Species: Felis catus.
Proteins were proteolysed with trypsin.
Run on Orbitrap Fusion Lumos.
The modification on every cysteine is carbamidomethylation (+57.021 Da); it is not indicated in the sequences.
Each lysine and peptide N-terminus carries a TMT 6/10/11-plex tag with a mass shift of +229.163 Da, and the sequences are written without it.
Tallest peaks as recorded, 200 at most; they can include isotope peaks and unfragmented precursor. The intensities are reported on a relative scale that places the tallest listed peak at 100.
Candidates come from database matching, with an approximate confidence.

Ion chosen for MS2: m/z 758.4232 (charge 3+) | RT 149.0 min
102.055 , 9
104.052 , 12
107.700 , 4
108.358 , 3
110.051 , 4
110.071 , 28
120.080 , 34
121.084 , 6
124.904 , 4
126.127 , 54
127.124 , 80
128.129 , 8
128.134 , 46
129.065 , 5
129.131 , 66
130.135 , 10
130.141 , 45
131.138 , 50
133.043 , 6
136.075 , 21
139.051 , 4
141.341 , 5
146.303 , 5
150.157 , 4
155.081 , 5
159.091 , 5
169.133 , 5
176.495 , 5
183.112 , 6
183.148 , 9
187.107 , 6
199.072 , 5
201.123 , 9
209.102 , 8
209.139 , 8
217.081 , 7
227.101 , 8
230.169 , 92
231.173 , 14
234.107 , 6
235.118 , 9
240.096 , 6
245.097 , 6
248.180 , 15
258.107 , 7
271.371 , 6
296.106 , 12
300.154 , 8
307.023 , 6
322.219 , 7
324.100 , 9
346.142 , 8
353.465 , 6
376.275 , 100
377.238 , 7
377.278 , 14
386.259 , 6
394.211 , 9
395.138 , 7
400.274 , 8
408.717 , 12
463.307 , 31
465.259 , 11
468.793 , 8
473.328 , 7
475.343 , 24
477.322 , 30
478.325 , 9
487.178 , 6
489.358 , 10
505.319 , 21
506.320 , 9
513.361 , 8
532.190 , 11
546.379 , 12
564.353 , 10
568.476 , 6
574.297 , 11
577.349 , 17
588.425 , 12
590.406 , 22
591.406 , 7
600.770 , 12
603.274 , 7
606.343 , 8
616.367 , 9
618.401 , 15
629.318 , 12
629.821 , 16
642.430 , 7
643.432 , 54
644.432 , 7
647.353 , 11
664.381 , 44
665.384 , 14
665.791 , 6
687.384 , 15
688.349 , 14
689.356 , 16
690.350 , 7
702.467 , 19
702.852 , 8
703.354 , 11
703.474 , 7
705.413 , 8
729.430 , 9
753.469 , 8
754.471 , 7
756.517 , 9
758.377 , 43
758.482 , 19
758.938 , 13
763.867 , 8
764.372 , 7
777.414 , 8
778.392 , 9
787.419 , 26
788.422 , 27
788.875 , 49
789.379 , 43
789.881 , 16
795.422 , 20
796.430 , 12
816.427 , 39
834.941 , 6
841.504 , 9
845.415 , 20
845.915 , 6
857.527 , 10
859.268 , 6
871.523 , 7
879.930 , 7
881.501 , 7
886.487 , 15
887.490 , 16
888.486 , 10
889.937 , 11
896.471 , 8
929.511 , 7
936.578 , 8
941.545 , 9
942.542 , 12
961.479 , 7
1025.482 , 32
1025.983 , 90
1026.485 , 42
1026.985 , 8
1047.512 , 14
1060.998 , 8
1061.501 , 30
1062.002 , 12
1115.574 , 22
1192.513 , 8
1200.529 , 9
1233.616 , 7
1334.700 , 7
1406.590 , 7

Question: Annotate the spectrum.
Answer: imm. E at 102.055, reporter ion at 126.127, reporter ion at 127.124, reporter ion at 128.129, reporter ion at 128.134, reporter ion at 129.131, reporter ion at 130.135, reporter ion at 130.141, reporter ion at 131.138, cleaved tag at 230.169, cleaved tag 13C at 231.173, EGA-18 internal at 240.096, EGA internal at 258.107, LAD internal at 300.154, y4^2+ at 322.219, y1 at 376.275, y1 13C at 377.278, y2 at 489.358, y3 at 546.379, b4 at 574.297, y4 at 643.432, y4 13C at 644.432, b5 at 687.384, y5 at 756.517, b6 at 816.427, b7 at 929.511, b9 at 1115.574

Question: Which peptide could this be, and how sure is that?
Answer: SEGALELADVSSELPGLK (confident, 99%)

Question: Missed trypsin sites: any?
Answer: There are none.

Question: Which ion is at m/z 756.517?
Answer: m/z 756.517 corresponds to y5, i.e. the last 5 residues (LPGLK), charge 1+.

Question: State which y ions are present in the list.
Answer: y1, y2, y3, y4 and y5.

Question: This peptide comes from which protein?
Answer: tRNA (cytosine(34)-C(5))-methyltransferase (KARS1, A0ABI7Y5W9), residues 500 to 517.